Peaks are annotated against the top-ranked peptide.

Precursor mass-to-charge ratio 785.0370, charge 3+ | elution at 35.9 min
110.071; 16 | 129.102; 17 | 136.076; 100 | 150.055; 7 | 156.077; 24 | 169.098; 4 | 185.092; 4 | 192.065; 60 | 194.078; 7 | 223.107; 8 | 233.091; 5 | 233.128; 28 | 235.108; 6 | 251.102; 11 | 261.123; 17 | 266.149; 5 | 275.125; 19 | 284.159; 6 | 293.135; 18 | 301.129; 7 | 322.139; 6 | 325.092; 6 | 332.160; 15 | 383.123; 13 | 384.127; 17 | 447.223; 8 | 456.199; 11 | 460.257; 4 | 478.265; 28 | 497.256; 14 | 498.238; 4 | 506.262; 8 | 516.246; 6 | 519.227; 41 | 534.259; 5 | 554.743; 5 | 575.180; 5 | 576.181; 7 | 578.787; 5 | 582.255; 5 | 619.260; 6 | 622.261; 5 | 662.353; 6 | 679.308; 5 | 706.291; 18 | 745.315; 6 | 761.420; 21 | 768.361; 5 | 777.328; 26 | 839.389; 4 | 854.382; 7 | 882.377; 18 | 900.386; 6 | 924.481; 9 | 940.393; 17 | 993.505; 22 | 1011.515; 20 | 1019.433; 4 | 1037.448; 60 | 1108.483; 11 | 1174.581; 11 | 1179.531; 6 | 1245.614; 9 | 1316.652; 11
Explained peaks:
- 156.077: y1 +H
- 293.135: y2 +H
- 456.199: y3 +Y
- 619.260: y4 +Y
- 706.291: y5 +S
- 777.328: y6 +A
- 940.393: y7 +Y
- 1037.448: y8 +P
- 519.227: y8²⁺
- 1108.483: y9 +A
- 554.743: y9²⁺
- 1179.531: y10 +A
- 478.265: b4
- 662.353: b6 +PS
- 761.420: b7 +V
- 924.481: b8 +Y
- 1011.515: b9 +S
- 506.262: b9²⁺
- 1174.581: b10 +Y
- 1245.614: b11 +A
- 1316.652: b12 +A
- 275.125: y2-H2O
- 1019.433: y8-H2O
- 460.257: b4-H2O
- 993.505: b9-H2O
- 497.256: b9-H2O²⁺
- 578.787: b10-H2O²⁺
- 169.098: AP internal
- 185.092: PS internal
- 223.107: SY-CO internal
- 233.091: SY-H2O internal
- 233.128: PY-CO internal
- 235.108: YA internal
- 251.102: SY internal
- 261.123: PY internal
- 266.149: VPS-H2O internal
- 284.159: VPS internal
- 301.129: YH internal
- 322.139: SYA internal
- 332.160: APY internal
- 447.223: SYVP internal
- 534.259: PSVYS internal
- 582.255: PYASY internal
- 745.315: PYASYY internal
- 110.071: imm(H)
- 136.076: imm(Y)
Rank 1: KSYVPSVYSYAAPYASYYHH (confidence 99%)
Modifications: none
Monoisotopic mass: 2352.0851 Da
Precursor mass error: +1.7 ppm
Matched intensity: 78%
Backbone bonds with an ion: 15 of 19
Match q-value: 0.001
From protein: Cuticle protein 12.5-like (LOC103511709, A0A1S3D5E8)
Position in protein: 136-155
Species: Diaphorina citri
Observed mass: 2352.089 Da
Residues whose order the peaks leave open: K1-V4, P5-S6

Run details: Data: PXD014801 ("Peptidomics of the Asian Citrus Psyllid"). The sample is from Diaphorina citri. Data were acquired on peptides that had not been treated with a protease. Acquisition was done on Orbitrap Fusion Lumos.